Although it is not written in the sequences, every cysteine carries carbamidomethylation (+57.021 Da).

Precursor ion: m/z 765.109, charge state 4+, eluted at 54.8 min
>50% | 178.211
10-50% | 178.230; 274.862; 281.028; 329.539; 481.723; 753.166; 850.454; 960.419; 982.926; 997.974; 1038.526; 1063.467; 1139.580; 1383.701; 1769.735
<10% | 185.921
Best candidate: KMSEHYWTPQSNVSNETSTGK[+114.0429]TFQR [0.60] / none of these [0.40]
Peaks accounted for: 850.454: y6 | 997.974: y17²⁺ | 1038.526: y8 | 1063.467: b8 | 1139.580: y9

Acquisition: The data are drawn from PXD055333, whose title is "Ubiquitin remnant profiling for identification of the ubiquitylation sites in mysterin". The specimen is from Homo sapiens. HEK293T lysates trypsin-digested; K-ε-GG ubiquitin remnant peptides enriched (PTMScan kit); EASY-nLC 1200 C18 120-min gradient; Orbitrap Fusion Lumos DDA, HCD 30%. Experimental condition: strain: HEK293T; material: cells; extract: K-ε-GG ubiquitin remnant peptide enrichment. The peptides result from digestion with trypsin. Instrument = Orbitrap Fusion Lumos; fragmentation = HCD.